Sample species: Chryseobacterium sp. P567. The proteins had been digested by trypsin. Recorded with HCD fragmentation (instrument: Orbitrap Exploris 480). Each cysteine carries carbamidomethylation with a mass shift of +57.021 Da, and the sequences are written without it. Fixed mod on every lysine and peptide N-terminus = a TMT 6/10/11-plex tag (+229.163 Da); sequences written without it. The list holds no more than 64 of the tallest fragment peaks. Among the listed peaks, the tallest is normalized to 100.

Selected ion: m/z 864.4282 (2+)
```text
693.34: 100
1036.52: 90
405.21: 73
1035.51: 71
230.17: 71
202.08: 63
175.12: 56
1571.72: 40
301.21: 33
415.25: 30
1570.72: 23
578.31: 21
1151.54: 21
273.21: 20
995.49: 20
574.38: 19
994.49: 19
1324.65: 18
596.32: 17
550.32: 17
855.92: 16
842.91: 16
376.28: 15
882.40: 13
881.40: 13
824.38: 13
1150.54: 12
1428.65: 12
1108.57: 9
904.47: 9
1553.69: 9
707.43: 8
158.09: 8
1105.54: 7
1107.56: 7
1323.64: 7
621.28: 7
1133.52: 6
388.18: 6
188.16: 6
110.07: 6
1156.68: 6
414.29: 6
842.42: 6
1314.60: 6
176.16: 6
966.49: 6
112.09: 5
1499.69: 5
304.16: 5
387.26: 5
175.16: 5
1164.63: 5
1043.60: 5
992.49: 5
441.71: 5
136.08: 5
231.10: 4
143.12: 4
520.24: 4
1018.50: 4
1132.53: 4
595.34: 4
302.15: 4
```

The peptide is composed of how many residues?
It has 13 residues.

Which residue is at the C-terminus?
Arginine, i.e. R.

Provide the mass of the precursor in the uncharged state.
Using (m/z − 1.00728) × 2, the mass is 1726.842 Da.

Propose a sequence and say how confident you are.
ANYN[Deamidated]MGLITDTER, firm

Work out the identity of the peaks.
112.09 immonium R-NH3
136.08 immonium Y
158.09 y1-NH3
175.12 y1
230.17 cleaved tag
231.10 internal TE
273.21 a1
301.21 b1
302.15 internal MGL
304.16 y2
387.26 a2
388.18 y3-NH3
405.21 y3
415.25 b2
520.24 y4
550.32 a3
578.31 b3
621.28 y5
693.34 b4
824.38 b5
855.92 p-NH3++
881.40 b6
882.40 b6 isotope
904.47 y8
966.49 a7
994.49 b7
995.49 b7 isotope
1035.51 y9
1036.52 y9 isotope
1132.53 y10-H2O
1133.52 y10-NH3
1150.54 y10
1323.64 b10

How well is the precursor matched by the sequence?
theoretical_mz=864.4272; error=+1.1 ppm.